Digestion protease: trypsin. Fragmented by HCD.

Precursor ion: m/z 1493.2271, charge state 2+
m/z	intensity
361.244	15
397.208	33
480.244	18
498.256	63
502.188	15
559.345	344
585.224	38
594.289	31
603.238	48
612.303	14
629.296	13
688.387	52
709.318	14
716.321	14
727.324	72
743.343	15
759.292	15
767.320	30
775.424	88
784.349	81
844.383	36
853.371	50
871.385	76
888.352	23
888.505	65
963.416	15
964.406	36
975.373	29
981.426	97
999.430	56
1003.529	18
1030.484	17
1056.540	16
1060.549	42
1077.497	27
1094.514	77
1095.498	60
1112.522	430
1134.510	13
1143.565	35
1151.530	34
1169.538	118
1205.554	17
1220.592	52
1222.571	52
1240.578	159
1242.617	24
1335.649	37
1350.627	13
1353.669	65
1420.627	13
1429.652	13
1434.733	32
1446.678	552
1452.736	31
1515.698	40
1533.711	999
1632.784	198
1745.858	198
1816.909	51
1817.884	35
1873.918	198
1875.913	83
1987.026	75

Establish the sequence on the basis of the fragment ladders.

Precursor m/z 1493.2271, charge 2+, neutral mass 2984.440 Da.

Reading the y ions from the C-terminus, with water plus a proton (19.018) as the start:
y ion 361.244: +342.226 = residues left unassigned
y ion 559.345: +198.101 = a gap (could be P + T, in either order)
y ion 688.387: +129.042 = E
y ion 775.424: +87.037 = S
y ion 888.505: +113.081 = L/I
y ion 1003.529: +115.024 = D
y ion 1060.549: +57.020 = G
y ion 1220.592: +160.043 = C(+57.02)
y ion 1446.678: +226.086 = a gap (could be E + P, in either order)
y ion 1533.711: +87.033 = S
y ion 1632.784: +99.073 = V
y ion 1745.858: +113.074 = L/I
y ion 1816.909: +71.051 = A
y ion 1873.918: +57.009 = G
Last y -> MH+ (whole peptide): 1111.53 = residues left unassigned

Take a proton (1.007) as the start and read the b series from the N-terminus:
b ion 397.208: +396.201 = residues left unassigned
b ion 498.256: +101.048 = T
b ion 612.303: +114.047 = N
b ion 727.324: +115.021 = D
b ion 784.349: +57.025 = G
b ion 871.385: +87.036 = S
b ion 999.430: +128.045 = Q
b ion 1112.522: +113.092 = L/I
b ion 1169.538: +57.016 = G
b ion 1240.578: +71.040 = A
b ion 1353.669: +113.091 = L/I
b ion 1452.736: +99.067 = V

These singly charged ions give only part of the sequence: <396.201>TNDGSQLGALVS<226.086>C(+57.02)GDLSE<198.101><342.226>. Read L as L or I.

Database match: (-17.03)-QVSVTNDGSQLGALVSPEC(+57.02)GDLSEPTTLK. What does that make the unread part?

- (-17.03)-QVSV: calculated 396.201, observed 396.201
- PE: calculated 226.095, observed 226.086
- PT: calculated 198.100, observed 198.101
- TLK: calculated 342.227, observed 342.226
Total: 2984.428 Da calculated, 2984.440 Da from the precursor.

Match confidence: firm
Annotated peaks: y3 (361.244); b4 (397.208); b5-H2O (480.244); b5 (498.256); y5 (559.345); b6-H2O (594.289); b6 (612.303); y6 (688.387); b7-H2O (709.318); b7 (727.324); b8-NH3 (767.320); y7 (775.424); b8 (784.349); b9-H2O (853.371); b9 (871.385); y8 (888.505); b10-H2O (981.426); b10 (999.430); y9 (1003.529); y10 (1060.549); b11-H2O (1094.514); b11-NH3 (1095.498); b11 (1112.522); b12-H2O (1151.530); b12 (1169.538); y11 (1220.592); b13-H2O (1222.571); b13 (1240.578); b14-H2O (1335.649); b14 (1353.669); y13-NH3 (1429.652); b15-H2O (1434.733); y13 (1446.678); b15 (1452.736); y14-H2O (1515.698); y14 (1533.711); y15 (1632.784); y16 (1745.858); y17 (1816.909); y18 (1873.918); y19 (1987.026)